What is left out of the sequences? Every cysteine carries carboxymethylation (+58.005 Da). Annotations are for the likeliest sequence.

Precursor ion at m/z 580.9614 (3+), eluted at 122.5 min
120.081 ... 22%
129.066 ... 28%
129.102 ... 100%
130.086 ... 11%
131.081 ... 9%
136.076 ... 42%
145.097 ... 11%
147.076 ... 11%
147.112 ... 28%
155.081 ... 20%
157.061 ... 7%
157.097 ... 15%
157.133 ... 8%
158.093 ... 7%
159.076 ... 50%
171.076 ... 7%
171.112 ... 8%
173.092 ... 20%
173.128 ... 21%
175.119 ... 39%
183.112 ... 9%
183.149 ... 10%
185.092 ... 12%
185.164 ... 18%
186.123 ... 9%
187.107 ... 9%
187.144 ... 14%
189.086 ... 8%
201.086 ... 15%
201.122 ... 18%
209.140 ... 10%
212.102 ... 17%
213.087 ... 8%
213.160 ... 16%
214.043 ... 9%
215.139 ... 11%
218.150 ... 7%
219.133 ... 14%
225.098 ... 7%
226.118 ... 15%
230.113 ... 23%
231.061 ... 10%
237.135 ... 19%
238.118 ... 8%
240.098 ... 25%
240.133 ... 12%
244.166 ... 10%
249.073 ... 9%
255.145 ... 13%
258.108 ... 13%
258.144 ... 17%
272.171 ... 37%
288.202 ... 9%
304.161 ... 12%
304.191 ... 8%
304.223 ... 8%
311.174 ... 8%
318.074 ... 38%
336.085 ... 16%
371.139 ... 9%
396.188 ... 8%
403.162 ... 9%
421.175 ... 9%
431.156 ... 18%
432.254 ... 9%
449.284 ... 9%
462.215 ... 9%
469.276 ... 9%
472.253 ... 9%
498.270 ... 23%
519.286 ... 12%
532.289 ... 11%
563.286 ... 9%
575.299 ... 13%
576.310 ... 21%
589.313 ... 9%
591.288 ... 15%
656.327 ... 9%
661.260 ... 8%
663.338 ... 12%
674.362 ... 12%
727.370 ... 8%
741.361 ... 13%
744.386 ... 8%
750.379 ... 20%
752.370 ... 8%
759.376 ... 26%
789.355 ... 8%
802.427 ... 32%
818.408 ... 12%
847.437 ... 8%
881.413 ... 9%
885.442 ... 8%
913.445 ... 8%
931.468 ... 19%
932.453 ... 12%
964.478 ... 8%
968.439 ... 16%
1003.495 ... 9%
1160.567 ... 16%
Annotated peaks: 155.08 [b2] | 158.09 [y1-NH3] | 175.12 [y1] | 226.12 [b3] | 255.15 [y2-NH3] | 272.17 [y2] | 498.27 [y4] | 591.29 [b8] | 727.37 [y7] | 741.36 [b10-H2O] | 759.38 [b10] | 885.44 [y9] | 913.45 [b12] | 964.48 [y10-H2O]
Peptide matches: {"GPAGPGPGPAPGTGTAPEPR": "firm, 99%"}
PTMs: none | Calculated mass: 1739.8591 Da | Matched intensity: 16% | Bond coverage: 10 of 19 | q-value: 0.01 | Protein's organism: Callithrix jacchus | Order not fixed by the main ion series: G1-P2, G4-G8, P9-A10, G14-A16, P17-E18

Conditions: Species in the dataset: Callithrix jacchus and Mus musculus. The sample: health: normal; time: adult; extract: postsynaptic density fraction. The proteins were cleaved with trypsin. Spectra from Q Exactive HF-X, fragmentation method HCD.